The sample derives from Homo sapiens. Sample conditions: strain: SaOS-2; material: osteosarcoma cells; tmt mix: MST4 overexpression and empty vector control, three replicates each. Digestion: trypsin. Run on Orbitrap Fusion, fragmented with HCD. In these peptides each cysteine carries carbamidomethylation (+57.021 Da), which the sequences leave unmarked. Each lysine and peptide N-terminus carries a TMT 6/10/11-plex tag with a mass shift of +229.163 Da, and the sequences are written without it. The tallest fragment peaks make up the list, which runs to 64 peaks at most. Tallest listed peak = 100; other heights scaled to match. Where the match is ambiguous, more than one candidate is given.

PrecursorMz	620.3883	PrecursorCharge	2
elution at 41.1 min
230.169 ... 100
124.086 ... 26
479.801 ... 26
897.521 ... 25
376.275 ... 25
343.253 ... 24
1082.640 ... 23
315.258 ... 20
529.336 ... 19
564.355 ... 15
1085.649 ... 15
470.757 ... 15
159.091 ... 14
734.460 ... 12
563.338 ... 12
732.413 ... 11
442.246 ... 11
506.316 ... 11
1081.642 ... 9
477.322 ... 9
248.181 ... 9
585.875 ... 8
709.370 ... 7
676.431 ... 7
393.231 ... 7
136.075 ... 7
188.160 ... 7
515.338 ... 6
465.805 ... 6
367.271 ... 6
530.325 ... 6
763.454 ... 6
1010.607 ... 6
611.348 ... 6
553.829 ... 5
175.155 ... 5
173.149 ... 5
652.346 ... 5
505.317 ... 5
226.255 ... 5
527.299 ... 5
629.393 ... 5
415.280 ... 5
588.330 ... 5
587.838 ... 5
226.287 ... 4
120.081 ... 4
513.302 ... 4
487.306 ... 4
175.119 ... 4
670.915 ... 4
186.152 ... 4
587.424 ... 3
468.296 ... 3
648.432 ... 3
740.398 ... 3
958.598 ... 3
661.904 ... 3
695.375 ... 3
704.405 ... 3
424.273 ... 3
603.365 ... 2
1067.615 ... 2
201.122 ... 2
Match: IYGLSTK
Conf.: 0.99
Chemical formula: C52[13C]8H100N10[15N]2O15; Theoretical neutral mass: 1238.7640 Da; Explained intensity: 42%; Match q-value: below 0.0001; From protein: Oncostatin-M-specific receptor subunit beta (OSMR, Q99650)
Ions assigned: 376.275 y1, 477.322 y2, 564.355 y3, 734.460 y5, 897.521 y6, 343.253 b1, 506.316 b2, 563.338 b3, 763.454 b5, 315.258 a1, 136.075 immonium Y, 230.169 intact tag